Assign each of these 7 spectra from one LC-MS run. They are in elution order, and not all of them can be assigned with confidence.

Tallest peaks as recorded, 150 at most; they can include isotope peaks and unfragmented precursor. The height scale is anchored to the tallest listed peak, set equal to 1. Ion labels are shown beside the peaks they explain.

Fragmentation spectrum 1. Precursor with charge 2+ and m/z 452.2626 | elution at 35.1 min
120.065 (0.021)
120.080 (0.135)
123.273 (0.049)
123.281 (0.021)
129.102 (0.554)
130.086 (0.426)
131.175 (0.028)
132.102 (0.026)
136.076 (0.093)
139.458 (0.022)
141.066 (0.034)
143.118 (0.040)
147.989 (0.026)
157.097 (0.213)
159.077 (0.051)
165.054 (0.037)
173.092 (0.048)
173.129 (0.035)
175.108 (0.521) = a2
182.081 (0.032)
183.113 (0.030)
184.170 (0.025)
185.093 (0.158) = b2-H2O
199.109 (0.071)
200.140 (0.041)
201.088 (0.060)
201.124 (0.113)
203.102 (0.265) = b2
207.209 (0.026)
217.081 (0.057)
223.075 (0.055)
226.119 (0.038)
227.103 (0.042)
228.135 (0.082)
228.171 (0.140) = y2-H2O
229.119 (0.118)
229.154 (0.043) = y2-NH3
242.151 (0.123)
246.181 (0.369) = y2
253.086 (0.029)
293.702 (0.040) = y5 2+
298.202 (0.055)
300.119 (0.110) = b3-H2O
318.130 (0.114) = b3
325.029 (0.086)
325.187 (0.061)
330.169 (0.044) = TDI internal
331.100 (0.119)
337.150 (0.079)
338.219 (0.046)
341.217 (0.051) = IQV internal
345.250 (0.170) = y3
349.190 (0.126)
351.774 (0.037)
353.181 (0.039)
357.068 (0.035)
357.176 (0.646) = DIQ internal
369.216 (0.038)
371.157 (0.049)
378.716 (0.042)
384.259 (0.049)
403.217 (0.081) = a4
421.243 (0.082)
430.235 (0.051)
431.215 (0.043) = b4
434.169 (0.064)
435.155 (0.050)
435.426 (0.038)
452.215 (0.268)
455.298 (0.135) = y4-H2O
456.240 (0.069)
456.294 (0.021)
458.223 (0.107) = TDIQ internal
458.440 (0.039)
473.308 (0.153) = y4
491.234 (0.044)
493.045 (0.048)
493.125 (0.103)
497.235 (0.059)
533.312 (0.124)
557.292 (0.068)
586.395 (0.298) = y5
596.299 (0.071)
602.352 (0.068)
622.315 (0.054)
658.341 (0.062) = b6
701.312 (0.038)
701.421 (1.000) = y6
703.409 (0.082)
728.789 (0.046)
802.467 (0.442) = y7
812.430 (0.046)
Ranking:
  TTDIQVKV - 95%
Chemical formula: C39H70N10O14 | Bond coverage: 6 of 7 | Protein match: Transcription elongation factor SPT5 (SUPT5H, O00267)

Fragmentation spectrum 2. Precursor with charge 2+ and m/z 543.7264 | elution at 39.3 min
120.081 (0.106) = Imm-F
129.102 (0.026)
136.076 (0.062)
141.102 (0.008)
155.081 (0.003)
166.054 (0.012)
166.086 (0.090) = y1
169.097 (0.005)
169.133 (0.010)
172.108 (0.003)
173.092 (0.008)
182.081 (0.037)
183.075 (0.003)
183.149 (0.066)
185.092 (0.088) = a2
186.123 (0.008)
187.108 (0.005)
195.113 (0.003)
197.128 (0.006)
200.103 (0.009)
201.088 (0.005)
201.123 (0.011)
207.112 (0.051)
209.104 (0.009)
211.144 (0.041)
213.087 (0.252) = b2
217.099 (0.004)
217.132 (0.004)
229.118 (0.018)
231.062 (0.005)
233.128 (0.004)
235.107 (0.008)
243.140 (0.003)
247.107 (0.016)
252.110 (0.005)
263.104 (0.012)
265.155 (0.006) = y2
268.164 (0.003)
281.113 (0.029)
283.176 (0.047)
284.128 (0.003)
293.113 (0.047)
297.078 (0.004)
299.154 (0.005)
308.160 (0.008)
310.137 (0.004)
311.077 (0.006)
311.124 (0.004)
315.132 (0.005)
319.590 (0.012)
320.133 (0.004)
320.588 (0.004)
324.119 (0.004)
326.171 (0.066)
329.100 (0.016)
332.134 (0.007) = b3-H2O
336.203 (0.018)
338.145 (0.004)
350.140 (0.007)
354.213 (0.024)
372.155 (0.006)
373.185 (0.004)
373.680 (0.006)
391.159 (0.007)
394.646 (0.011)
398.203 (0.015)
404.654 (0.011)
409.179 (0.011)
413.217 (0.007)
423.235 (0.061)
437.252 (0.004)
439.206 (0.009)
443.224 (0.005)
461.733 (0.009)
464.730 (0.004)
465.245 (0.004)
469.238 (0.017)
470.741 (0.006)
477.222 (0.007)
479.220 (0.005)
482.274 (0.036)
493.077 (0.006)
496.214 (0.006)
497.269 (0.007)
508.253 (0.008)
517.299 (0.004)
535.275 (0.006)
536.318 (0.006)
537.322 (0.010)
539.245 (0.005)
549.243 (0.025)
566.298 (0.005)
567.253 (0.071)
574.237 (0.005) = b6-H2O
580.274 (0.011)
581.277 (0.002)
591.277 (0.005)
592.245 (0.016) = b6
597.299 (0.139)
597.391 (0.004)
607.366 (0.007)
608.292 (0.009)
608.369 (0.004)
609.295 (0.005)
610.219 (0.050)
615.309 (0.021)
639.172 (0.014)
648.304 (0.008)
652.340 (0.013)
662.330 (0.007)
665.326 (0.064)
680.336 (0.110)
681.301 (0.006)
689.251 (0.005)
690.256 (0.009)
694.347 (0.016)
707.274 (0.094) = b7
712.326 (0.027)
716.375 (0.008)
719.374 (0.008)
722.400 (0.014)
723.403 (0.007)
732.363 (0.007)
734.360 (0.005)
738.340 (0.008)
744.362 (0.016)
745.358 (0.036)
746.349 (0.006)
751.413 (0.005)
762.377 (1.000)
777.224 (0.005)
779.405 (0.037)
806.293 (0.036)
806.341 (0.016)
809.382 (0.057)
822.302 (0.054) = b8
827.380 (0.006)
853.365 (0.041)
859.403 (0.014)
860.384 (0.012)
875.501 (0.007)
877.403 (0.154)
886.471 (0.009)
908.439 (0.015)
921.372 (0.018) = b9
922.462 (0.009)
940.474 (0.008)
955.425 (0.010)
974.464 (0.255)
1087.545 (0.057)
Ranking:
  DPHNGADDVF - 70%
Likely interfering peptide: LPDPGKAQDF, charge 2, m/z 544.28; its peaks: b2 211.144, y2 281.113, b3 326.171, y6 665.326, y7 762.377, y8 877.403, b9 922.462, y9 974.464

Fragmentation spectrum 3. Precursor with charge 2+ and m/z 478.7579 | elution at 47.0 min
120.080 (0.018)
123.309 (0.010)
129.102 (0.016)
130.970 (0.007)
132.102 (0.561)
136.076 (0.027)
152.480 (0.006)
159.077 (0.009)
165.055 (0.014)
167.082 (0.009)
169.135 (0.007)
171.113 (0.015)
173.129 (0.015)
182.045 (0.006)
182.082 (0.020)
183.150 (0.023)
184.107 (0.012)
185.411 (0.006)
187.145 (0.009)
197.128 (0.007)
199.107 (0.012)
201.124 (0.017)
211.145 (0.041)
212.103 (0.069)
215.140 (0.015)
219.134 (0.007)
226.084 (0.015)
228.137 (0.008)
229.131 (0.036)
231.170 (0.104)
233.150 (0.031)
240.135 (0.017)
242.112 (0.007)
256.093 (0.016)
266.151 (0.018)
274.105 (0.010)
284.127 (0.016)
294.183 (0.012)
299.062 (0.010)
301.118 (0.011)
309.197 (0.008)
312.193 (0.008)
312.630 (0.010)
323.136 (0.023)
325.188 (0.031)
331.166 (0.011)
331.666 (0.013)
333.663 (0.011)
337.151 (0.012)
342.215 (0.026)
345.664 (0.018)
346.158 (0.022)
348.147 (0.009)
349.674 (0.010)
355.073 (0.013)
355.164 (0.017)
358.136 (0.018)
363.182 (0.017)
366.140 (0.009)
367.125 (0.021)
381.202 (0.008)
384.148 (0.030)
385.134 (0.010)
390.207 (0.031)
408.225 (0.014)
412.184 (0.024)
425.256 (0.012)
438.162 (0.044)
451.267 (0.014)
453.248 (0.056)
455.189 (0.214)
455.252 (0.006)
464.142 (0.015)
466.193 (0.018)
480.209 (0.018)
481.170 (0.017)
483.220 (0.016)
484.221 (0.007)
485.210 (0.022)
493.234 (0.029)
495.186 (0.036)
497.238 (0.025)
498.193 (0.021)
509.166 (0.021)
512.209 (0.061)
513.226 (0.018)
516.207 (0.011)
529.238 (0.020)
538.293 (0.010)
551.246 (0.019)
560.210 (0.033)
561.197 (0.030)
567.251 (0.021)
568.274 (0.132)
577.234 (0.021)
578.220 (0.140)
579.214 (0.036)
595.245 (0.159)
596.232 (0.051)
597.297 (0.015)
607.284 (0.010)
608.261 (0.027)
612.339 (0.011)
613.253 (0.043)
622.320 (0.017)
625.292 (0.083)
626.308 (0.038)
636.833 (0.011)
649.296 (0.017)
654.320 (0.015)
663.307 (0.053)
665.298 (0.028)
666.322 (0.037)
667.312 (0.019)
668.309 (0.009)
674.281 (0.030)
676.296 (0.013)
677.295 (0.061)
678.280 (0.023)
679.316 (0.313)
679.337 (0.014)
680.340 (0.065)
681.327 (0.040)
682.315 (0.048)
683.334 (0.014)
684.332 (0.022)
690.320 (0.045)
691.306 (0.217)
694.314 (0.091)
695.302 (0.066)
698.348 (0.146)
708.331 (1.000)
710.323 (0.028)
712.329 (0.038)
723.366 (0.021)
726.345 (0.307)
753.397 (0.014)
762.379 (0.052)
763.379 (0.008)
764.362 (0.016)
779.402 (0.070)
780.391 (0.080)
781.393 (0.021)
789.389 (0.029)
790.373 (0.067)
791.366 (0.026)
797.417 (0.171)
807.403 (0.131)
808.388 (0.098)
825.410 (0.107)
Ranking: no peptide assigned

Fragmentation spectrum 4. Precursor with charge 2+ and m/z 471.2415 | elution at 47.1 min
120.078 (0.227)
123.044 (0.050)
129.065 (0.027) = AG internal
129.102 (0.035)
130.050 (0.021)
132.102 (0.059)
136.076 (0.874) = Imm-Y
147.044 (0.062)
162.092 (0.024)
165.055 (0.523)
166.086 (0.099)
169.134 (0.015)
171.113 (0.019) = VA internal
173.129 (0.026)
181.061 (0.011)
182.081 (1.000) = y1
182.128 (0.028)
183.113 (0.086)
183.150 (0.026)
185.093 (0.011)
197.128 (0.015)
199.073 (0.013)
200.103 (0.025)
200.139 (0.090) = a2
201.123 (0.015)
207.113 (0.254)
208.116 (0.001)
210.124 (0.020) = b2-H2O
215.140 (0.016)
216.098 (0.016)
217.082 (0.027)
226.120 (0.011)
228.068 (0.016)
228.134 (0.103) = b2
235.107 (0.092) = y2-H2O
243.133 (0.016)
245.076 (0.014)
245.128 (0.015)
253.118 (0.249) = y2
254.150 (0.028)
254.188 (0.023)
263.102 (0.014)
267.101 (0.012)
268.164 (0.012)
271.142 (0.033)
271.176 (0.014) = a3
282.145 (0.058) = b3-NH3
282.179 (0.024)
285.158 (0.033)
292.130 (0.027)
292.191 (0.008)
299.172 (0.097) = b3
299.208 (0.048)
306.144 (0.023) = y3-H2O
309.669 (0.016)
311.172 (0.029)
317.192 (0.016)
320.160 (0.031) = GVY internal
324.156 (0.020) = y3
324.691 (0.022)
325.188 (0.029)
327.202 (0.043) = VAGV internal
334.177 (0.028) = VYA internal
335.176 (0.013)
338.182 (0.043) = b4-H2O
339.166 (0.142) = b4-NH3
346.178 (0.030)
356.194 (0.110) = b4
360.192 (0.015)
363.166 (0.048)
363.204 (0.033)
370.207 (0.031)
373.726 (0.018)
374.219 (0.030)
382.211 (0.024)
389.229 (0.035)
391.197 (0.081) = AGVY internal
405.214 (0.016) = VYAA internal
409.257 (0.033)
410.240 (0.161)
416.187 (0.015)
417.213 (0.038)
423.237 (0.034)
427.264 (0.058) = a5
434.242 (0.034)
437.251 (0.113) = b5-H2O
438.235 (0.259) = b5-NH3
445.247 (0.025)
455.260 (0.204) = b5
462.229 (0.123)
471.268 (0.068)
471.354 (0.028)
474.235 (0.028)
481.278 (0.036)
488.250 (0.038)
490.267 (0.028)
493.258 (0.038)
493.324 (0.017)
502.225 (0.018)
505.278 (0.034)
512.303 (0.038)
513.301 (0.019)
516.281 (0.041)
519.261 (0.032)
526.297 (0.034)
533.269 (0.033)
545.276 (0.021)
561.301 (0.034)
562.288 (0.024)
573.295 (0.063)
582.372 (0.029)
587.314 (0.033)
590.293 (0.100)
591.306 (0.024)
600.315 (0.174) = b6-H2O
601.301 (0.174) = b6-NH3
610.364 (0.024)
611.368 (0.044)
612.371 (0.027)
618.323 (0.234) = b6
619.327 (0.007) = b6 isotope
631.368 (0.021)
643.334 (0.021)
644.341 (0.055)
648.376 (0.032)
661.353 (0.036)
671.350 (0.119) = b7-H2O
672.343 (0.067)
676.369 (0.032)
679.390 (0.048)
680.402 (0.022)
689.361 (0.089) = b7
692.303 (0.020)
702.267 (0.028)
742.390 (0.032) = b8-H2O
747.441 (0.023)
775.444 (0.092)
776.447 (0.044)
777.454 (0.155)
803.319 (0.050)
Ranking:
  QVAGVYAAY - 98%
Chemical formula: C44H64N10O13 | Bond coverage: 7 of 8 | Protein match: Monoacylglycerol lipase ABHD6 (ABHD6, Q9BV23)

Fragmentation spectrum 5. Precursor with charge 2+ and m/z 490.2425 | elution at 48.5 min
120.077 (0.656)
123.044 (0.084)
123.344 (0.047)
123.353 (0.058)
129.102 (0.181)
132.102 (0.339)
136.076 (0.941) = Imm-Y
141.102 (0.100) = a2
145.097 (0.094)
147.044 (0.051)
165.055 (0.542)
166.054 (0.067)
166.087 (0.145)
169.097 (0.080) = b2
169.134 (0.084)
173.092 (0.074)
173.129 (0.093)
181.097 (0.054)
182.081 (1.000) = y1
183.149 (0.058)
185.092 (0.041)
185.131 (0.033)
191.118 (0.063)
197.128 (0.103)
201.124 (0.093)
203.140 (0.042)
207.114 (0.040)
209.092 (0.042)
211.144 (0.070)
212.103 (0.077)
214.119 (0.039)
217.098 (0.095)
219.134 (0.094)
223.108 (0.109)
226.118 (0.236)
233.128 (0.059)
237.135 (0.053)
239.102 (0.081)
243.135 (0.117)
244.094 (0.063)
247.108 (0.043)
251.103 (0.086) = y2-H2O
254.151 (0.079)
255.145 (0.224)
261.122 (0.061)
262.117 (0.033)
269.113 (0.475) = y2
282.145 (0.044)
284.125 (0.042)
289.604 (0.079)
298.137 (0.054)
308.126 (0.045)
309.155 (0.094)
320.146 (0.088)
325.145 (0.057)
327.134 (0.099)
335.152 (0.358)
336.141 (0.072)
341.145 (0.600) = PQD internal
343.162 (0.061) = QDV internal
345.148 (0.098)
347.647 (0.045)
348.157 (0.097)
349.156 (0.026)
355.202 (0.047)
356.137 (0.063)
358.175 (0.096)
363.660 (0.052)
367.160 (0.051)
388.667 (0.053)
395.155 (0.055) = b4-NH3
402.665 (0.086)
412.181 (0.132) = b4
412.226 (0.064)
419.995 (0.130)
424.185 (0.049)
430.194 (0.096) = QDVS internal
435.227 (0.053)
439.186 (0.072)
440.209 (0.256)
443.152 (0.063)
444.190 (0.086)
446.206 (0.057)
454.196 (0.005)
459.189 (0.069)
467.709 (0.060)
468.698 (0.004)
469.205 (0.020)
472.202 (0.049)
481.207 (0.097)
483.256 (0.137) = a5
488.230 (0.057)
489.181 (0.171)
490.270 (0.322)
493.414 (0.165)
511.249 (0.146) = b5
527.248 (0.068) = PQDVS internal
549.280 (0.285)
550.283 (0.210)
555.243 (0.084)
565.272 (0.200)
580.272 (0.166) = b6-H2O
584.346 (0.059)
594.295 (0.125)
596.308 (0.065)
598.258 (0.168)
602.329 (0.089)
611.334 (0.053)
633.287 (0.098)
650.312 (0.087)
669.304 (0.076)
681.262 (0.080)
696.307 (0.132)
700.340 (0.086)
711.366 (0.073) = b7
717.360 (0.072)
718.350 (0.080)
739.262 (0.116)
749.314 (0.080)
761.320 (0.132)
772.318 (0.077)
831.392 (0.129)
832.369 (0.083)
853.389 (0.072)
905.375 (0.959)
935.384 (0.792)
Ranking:
  APQDVSLSY - 90%
Chemical formula: C43H66N10O16 | Bond coverage: 5 of 8 | Protein match: RNA-binding protein 7 (RBM7, Q9Y580)

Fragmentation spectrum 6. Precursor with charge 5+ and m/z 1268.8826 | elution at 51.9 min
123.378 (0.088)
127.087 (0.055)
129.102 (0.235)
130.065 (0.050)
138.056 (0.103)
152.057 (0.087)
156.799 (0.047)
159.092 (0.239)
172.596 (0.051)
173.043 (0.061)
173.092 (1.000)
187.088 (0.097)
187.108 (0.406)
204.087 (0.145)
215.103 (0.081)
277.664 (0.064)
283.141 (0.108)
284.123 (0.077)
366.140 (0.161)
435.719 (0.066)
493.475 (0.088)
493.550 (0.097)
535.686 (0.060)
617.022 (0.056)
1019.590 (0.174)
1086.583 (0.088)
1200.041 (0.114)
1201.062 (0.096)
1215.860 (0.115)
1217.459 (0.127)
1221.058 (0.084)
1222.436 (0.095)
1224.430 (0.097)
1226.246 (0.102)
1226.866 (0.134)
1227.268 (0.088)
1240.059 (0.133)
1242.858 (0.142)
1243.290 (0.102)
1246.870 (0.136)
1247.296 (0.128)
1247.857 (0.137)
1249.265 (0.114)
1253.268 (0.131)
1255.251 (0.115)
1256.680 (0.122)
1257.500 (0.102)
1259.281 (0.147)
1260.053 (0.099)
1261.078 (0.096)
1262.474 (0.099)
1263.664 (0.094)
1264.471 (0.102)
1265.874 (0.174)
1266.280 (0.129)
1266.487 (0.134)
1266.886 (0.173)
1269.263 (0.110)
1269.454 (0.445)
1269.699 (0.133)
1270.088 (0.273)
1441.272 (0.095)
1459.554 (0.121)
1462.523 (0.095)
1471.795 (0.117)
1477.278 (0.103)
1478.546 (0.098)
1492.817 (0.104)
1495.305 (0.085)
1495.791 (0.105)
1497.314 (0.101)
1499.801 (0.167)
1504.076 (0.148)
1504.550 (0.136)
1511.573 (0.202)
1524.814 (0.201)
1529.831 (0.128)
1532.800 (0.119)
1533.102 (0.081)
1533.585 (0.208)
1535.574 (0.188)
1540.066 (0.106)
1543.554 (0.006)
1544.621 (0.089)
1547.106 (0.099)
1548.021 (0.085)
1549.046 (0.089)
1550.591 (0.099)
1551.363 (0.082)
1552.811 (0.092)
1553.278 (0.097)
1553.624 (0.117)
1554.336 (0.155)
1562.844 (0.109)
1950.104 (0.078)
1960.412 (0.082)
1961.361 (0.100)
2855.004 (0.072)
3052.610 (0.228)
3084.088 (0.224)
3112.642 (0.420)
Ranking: not identified

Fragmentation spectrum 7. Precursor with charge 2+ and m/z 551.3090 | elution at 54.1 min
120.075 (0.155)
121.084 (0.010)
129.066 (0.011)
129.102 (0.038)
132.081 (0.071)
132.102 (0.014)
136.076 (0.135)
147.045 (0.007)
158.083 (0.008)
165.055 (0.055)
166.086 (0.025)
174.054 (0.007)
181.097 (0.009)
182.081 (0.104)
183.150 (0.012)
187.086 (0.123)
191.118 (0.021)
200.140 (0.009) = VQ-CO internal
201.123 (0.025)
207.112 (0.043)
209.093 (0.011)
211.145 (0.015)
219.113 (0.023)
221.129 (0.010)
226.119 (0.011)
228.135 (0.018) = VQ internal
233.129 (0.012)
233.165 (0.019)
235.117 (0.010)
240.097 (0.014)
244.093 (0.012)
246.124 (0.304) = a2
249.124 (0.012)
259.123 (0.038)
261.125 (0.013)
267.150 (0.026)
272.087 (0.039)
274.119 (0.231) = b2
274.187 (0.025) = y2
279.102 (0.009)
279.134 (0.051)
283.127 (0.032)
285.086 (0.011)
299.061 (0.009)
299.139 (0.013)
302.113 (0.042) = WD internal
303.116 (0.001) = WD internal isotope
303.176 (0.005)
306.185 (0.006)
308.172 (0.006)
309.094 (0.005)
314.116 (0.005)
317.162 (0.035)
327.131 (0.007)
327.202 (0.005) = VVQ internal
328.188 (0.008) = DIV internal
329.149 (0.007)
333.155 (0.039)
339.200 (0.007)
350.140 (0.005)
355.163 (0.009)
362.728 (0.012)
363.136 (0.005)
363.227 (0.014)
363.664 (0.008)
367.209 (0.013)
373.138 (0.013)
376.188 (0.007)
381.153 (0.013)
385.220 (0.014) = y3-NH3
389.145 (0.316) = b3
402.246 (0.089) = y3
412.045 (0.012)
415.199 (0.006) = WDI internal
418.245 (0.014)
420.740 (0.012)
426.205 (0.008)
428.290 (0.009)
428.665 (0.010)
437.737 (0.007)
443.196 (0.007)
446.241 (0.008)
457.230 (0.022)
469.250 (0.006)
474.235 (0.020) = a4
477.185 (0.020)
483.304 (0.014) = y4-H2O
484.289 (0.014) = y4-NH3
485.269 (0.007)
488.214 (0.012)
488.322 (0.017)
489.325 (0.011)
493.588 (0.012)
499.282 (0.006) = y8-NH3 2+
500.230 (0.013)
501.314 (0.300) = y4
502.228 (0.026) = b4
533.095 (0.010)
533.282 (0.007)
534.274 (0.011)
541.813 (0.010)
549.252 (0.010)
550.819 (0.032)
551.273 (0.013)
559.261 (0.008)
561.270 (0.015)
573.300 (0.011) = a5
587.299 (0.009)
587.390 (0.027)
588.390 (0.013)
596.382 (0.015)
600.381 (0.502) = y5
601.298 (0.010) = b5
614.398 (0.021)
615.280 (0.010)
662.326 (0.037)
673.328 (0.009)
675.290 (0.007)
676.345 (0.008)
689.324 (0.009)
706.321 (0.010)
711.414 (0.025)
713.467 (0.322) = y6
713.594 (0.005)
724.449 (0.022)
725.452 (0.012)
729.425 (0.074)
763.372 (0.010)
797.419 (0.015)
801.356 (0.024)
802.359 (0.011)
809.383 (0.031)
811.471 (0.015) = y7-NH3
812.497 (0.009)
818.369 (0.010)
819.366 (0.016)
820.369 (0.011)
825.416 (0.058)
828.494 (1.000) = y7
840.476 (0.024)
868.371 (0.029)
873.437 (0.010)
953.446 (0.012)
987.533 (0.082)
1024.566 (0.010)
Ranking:
  SWDIVVQRV - 95%
Chemical formula: C50H80N14O14 | Bond coverage: 6 of 8 | Protein match: Eukaryotic translation initiation factor 3 subunit D (EIF3D, O15371)

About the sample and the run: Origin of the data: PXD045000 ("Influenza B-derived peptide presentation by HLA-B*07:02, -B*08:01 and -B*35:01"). Organism: Homo sapiens. Sample details: strain: C1R.B*35:01; material: B-lymphoblastoid cells; genotype: transfected with HLA-B*35:01; treatment: uninfected; extract: HLA class I peptides immunopurified with W6/32 antibody; fraction: pool 4. No protease step here; the peptides were measured undigested. Instrument: Q Exactive.